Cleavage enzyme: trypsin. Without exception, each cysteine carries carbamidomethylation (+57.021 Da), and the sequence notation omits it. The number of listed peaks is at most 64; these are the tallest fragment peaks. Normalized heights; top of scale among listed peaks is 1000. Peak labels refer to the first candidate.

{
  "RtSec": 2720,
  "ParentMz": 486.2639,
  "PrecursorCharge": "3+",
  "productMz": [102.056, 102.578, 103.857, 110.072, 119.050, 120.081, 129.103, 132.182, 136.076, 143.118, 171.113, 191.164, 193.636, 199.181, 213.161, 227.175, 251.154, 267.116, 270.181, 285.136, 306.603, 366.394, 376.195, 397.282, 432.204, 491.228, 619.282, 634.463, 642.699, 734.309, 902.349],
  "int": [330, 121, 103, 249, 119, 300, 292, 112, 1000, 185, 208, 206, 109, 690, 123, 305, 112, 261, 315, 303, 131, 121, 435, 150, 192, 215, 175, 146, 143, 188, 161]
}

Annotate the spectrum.
376.20: y3 +SNR
619.28: y5 +QD
734.31: y6 +D
227.18: b2 +LI
397.28: b4 +VA
199.18: a2
270.18: int VAV

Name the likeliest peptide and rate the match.
LIVAVVQDQDSNR
P(correct): 99%